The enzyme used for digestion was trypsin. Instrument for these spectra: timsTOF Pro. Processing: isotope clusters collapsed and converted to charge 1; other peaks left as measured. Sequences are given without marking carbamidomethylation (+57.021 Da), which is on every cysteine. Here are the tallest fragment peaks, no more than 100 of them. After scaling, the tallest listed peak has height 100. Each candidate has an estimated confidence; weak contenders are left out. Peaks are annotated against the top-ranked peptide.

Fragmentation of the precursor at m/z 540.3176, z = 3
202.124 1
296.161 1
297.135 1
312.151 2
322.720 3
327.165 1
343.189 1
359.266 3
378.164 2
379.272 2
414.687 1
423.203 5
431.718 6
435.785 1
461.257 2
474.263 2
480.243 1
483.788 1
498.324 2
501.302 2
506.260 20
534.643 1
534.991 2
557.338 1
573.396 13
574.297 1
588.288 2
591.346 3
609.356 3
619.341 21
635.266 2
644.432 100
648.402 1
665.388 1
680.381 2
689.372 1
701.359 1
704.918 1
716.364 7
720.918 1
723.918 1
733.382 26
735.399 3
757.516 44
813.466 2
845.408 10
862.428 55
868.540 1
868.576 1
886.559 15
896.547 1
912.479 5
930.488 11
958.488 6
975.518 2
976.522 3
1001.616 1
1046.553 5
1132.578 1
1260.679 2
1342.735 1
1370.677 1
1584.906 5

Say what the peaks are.
359.266 (y3 +VIK), 573.396 (y4 +K[+86.0368]), 644.432 (y5 +A), 322.720 (y5^2), 757.516 (y6 +I), 886.559 (y7 +E), 506.260 (b4), 619.341 (b5 +L), 733.382 (b6 +N), 862.428 (b7 +E), 431.718 (b7^2), 975.518 (b8 +I), 1046.553 (b9 +A), 1260.679 (b10 +K[+86.0368]), 680.381 (b11^2 +V), 868.540 (y7-H2O), 716.364 (b6-NH3), 845.408 (b7-NH3), 423.203 (b7-NH3^2), 958.488 (b8-NH3), 591.346 (a5), 534.643 (prec-NH3^3), 378.164 (internal-VYD), 498.324 (internal-IAK[+86.0368]V)

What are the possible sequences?
KVYDLNEIAK[+86.0368]VIK
Estimated probability: 90%

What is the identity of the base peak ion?
What appears at m/z 644.432 is y5, namely the last 5 residues (AKVIK), charge 1+.